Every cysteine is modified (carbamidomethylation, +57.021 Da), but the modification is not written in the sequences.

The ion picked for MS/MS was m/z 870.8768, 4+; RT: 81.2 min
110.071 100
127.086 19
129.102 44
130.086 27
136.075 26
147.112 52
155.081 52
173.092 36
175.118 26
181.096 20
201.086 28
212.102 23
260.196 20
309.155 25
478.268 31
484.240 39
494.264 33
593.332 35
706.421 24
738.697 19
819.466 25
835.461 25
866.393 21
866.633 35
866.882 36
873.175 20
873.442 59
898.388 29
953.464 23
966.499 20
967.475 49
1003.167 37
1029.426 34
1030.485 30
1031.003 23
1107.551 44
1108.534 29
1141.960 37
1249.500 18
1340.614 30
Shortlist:
- AESLIHCSQCENSGHPSCLDMTMELVSM[Oxidation]IK 85%
Mods: oxidation on M28; Formula: C140H230N40O51S6; Mass error: -5.1 ppm; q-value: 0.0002; Protein: PHD finger protein 10 (PHF10, Q8WUB8); Position in protein: 395-424; Organism: Homo sapiens; Measured neutral mass: 3479.478 Da
Matched peaks: {"y1": 147.112, "y2": 260.196, "y4": 494.264, "y5": 593.332, "y6": 706.421, "y7": 835.461, "y8": 966.499, "b2": 201.086, "b20^2+": 1141.960, "y1-H2O": 129.102, "y1-NH3": 130.086, "b22-NH3^2+": 1249.500, "a2": 173.092, "prec-NH3^4+": 866.633, "imm(H)": 110.071, "prec-NH3^4+ M+1": 866.882}

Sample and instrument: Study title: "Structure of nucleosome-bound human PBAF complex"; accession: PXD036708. Organism: Homo sapiens. Sample conditions: strain: Expi293F; material: purified recombinant PBAF complex bound to acetylated nucleosome; treatment: DSS cross-linking with ADP-BeF3. Digestion protease: trypsin. Acquired on Q Exactive with HCD.